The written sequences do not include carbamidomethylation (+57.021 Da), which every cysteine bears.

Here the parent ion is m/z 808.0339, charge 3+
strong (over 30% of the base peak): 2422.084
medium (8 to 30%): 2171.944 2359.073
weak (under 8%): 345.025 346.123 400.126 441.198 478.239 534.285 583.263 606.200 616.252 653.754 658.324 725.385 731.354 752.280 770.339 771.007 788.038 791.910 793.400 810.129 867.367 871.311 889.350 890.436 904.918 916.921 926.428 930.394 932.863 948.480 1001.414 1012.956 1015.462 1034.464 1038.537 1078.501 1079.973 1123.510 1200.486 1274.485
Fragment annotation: 793.400 [y7+]; 1012.956 [y17++]; 2171.944 [y18+]; 770.339 [y19+++]; 930.394 [b15++]; 890.436 [y8-H2O+]; 2422.084 [prec+]
Best hit: LHM(ox)DMENLQEEKDTEISSTR (0.55) / LHMDM(ox)ENLQEEKDTEISSTR (0.05)
Same sequence; the site is what is uncertain.
Measured neutral mass: 2421.080 Da

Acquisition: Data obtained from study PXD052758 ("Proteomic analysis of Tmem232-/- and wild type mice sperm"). Sample origin: Mus musculus. Sperm lysed in 8 M urea with protease inhibitors, sonicated, BCA-quantified, trypsin-digested, TMT-labelled; UPLC coupled to timsTOF Pro; MaxQuant search against UniProt mouse. The sample: material: sperm from caudal epididymis; time: 8 weeks old; multiplexed genotypes: Tmem232 knockout and wild type. Cleavage enzyme: trypsin. Instrument: timsTOF Pro. Fragment m/z values are singly charged equivalents where a charge could be assigned, and as recorded otherwise.